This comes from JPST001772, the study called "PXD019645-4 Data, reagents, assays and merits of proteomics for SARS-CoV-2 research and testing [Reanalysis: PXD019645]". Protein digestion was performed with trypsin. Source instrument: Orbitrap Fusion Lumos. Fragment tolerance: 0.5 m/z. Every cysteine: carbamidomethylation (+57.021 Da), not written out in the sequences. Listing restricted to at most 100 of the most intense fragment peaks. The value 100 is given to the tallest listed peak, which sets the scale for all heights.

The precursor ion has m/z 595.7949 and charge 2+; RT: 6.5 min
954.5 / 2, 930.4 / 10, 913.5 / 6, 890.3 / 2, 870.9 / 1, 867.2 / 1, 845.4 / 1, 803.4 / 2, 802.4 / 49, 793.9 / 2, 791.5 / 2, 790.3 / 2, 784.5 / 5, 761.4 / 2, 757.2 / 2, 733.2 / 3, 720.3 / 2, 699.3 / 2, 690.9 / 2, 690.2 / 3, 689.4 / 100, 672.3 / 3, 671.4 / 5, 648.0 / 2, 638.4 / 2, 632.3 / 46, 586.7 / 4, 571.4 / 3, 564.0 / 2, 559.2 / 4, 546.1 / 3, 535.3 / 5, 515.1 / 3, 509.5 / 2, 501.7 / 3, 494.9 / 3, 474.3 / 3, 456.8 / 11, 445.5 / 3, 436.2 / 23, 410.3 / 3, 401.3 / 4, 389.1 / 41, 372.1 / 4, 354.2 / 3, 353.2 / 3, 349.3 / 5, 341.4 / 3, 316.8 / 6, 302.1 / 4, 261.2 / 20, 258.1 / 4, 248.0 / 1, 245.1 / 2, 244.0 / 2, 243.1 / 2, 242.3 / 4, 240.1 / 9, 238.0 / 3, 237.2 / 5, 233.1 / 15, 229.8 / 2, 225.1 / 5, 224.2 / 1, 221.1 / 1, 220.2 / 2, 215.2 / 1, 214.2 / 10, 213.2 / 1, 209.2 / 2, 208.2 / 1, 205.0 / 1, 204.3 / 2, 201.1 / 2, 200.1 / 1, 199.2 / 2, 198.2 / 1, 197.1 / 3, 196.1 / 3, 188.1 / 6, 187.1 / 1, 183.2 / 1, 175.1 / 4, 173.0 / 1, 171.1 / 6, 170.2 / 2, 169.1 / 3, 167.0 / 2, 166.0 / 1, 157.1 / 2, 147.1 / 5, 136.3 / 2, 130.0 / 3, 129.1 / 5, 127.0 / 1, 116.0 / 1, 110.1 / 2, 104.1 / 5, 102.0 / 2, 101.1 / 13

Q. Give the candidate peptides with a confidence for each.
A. MEQIGPVSSSR
Confidence in the match: 0.99

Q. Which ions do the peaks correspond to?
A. y1 at 175.1, a2 at 233.1, b2 at 261.2, y3 at 349.3, b3-NH3 at 372.1, b3 at 389.1, y4 at 436.2, y9-H2O(2+) at 456.8, a4 at 474.3, y5 at 535.3, b5 at 559.2, y6 at 632.3, y7-H2O at 671.4, y7 at 689.4, y7 M+1 at 690.2, y8 at 802.4, y8 M+1 at 803.4, y9-NH3 at 913.5, y9 at 930.4

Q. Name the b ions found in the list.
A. b2, b3 and b5.